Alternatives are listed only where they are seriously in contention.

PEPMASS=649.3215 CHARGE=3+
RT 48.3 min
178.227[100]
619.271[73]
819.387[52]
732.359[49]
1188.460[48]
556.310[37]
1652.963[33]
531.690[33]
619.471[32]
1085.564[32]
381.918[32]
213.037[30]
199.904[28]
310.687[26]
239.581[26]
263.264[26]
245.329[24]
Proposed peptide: ITNNILETNNSIEDNNK
Estimated confidence: 90%
Modified residues: none
Molecular formula: C79H132N24O33
Monoisotopic mass: 1944.9389 Da
Precursor error: +2.0 ppm
Bonds covered: 4 of 16
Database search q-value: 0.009
Protein match: Protein phosphatase PPM11, putative (PBANKA_0607400, A0A509AJ02)
Protein's organism: Plasmodium berghei
Order taken from the database: I1-I5, L6-N10, E13-K17
Annotated peaks:
619.271	y5
732.359	y6
819.387	y7
556.310	b5

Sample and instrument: Biological source: Plasmodium berghei ANKA. Experimental condition: strain: ANKA. Cleaved with trypsin. Instrument = Orbitrap Fusion Lumos.